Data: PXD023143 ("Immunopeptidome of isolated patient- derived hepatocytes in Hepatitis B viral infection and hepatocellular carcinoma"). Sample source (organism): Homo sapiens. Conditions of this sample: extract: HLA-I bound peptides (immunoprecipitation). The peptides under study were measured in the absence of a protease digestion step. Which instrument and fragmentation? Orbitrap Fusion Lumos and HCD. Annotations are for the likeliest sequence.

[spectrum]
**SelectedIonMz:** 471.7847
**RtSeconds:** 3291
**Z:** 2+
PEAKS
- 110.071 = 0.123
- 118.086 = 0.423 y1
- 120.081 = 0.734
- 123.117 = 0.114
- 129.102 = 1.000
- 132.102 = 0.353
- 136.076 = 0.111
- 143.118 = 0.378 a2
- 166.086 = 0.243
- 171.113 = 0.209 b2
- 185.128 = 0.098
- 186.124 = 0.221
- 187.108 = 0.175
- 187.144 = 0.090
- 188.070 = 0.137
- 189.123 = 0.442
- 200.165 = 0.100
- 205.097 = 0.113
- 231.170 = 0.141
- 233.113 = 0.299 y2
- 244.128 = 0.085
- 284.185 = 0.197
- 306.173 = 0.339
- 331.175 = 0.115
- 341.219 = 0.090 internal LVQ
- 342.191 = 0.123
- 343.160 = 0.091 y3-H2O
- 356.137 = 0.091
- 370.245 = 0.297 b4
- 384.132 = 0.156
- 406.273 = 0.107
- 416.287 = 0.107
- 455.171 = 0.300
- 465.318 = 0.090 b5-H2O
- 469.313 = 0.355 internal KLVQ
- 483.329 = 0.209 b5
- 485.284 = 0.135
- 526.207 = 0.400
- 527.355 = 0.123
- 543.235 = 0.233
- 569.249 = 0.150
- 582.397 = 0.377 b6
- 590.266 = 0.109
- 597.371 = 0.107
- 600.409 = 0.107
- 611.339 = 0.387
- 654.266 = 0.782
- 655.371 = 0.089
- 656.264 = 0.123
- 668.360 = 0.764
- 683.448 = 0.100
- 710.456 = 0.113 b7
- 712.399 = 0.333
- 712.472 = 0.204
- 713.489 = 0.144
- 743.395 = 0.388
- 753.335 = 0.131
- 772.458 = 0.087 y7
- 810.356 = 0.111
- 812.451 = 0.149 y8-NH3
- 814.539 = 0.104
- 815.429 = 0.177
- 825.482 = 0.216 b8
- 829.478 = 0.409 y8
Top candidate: IGAKLVQDV - 99%
Formula: C42H75N11O13
Theoretical neutral mass: 941.5546 Da
Intensity explained: 26%
Bond coverage: 7 of 8
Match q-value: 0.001
Measured neutral mass: 941.555 Da
Order not fixed by the main ion series: A3-K4